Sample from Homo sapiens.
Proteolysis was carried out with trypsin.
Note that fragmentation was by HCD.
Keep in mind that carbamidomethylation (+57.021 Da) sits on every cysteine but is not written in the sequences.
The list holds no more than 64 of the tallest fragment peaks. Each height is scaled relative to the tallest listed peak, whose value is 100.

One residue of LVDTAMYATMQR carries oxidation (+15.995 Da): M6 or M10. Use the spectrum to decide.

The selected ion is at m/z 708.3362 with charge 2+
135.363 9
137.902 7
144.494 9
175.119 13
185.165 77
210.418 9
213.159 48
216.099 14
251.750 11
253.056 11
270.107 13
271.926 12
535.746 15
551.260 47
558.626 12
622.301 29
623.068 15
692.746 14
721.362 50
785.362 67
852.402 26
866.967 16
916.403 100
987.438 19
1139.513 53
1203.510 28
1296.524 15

The location is M10: LVDTAMYATM[+15.9949]QR. Looking at y4 at 551.260, y5 at 622.301 and y6 at 785.362, the match is with M10, not with M6.

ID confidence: almost certain
Matched peaks: 916.40 is y7; 185.17 is a2; 785.36 is y6; 1139.51 is y10-CH4SO; 721.36 is y6-CH4SO; 213.16 is b2; 551.26 is y4; 622.30 is y5; 1203.51 is y10; 852.40 is y7-CH4SO; 987.44 is y8; 535.75 is y9-H2O²⁺; 175.12 is y1